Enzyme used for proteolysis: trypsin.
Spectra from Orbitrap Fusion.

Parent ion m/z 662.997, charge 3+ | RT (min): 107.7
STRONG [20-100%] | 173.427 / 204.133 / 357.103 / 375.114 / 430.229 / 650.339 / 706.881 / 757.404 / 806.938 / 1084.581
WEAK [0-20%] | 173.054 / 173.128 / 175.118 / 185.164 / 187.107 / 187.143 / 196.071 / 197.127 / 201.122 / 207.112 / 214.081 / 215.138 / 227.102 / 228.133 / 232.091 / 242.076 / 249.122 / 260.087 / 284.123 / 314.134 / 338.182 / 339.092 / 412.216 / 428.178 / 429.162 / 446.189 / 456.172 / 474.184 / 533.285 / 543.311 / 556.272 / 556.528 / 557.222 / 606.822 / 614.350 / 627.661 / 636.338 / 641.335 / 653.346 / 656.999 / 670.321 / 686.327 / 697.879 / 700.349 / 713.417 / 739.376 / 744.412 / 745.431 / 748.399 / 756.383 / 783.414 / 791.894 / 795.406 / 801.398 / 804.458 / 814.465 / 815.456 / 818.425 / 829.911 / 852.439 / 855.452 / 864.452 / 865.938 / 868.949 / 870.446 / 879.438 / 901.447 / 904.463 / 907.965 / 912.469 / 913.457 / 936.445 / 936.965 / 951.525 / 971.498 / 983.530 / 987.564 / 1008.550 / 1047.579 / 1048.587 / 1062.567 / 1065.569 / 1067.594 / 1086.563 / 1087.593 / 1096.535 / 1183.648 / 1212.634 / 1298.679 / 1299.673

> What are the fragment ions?
  173.054 b2+
  173.128 int VT-CO
  187.107 y2-NH3+
  187.143 int TL-CO
  197.127 int TL-H2O
  201.122 int VT
  204.133 y2+
  215.138 int TL
  227.102 int PE
  232.091 a3+
  242.076 b3-H2O+
  260.087 b3+
  284.123 int PEG
  338.182 int HTV
  357.103 b4-H2O+
  375.114 b4+
  412.216 y4-H2O+
  430.229 y4+
  446.189 a5+
  456.172 b5-H2O+
  474.184 b5+
  533.285 y11++
  543.311 y5+
  557.222 b6-H2O+
  606.822 y12++
  614.350 y6+
  641.335 y13-H2O++
  650.339 y13++
  656.999 precursor-H2O+++
  697.879 y14-H2O++
  706.881 y14++
  713.417 y7+
  748.399 y15-H2O++
  757.404 y15++
  806.938 y16++
  814.465 y8+
  855.452 y17-H2O++
  864.452 y17++
  907.965 y18++
  951.525 y9+
  1008.550 y10+
  1065.569 y11+
  1212.634 y12+
  1299.673 y13+

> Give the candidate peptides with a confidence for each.
#1 DGSDVTLSFGGHTVALPEGK, 99%

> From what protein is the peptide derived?
Sn-glycerol-3-phosphate ABC transporter ATP-binding protein UgpC (ugpC, A0ABV1D996, Enterocloster hominis), residues 250 to 269.

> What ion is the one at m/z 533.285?
The ion at m/z 533.285 is y11++, corresponding to the last 11 residues (GGHTVALPEGK), charge 2+.

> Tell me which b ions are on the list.
b2, b3, b4 and b5.

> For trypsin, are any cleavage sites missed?
None were missed.